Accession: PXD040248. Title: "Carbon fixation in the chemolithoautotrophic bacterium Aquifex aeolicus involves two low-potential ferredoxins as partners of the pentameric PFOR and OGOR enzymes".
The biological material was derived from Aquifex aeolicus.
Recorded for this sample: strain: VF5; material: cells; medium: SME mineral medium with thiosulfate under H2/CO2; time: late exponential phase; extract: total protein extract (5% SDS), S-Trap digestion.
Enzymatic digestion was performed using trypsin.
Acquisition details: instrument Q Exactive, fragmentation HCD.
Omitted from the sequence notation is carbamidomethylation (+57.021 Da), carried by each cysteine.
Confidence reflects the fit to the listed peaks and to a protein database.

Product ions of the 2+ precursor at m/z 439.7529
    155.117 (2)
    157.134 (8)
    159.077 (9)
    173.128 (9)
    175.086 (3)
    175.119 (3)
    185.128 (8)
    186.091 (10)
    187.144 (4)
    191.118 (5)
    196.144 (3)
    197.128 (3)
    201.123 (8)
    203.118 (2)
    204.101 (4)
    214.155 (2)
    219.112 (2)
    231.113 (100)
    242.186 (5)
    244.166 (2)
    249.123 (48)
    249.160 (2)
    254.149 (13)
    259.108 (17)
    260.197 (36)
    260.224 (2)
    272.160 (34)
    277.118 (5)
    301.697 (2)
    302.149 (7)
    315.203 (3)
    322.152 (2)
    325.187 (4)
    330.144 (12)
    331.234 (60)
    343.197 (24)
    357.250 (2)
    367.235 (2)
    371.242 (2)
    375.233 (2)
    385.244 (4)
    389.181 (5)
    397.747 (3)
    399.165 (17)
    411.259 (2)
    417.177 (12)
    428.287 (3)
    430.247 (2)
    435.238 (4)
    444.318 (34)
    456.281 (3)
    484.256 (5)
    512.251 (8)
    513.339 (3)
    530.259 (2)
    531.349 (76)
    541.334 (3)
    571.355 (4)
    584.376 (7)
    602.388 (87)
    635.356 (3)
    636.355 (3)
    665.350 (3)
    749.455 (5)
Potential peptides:
- EFASIALK (very high)
Precursor mass error: +0.4 ppm; Share of listed intensity explained: 70%; Cleavages seen: 6 of 7; Organism: Aquifex aeolicus; Precursor neutral mass: 877.491 Da; Order taken from the database: L7-K8
Ion assignments:
ion	m/z
y6	602.388
y5	531.349
y3	331.234
a2	249.123
y2	260.197
int(ASI)	272.160
y4	444.318
int(ASIA)	343.197
b2-H2O	259.108
int(ASI-H2O)	254.149
b3-H2O	330.144
b4-H2O	417.177
int(SI-CO)	173.128
int(AS)	159.077
int(IA)	185.128
int(IA-CO)	157.134
int(SI)	201.123
y6-H2O	584.376
b2	277.118
y2-H2O	242.186
int(FA-CO)	191.118
y7	749.455
int(SIAL)	385.244
y5-H2O	513.339
int(FA)	219.112
y6^2+	301.697
b5-H2O	530.259
y7^2+	375.233